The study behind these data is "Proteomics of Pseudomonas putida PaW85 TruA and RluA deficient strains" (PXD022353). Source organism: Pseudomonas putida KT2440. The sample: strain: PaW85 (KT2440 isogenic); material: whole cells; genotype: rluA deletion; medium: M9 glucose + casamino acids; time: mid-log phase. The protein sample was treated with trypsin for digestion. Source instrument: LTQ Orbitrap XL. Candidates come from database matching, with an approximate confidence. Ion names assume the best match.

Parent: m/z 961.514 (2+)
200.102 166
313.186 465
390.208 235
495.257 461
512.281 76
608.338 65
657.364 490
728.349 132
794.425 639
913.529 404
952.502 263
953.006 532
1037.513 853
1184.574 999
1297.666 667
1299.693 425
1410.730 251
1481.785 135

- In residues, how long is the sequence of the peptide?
  19 residues in total.

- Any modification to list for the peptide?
  No modifications to list.

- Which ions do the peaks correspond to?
  390.208,y4
657.364,y7
794.425,y8
1037.513,y11
1184.574,y12
1297.666,y13
1410.730,y14
1481.785,y15
200.102,b2
313.186,b3
512.281,b5
495.257,b5-NH3
608.338,b6-NH3
952.502,precursor-H2O++
953.006,precursor-NH3++

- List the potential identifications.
  QAIQALLFGADHPAVTGGR
Reliability: high, 99%

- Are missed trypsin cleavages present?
  It has none.

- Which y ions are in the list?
  y4, y7, y8, y11, y12, y13, y14 and y15.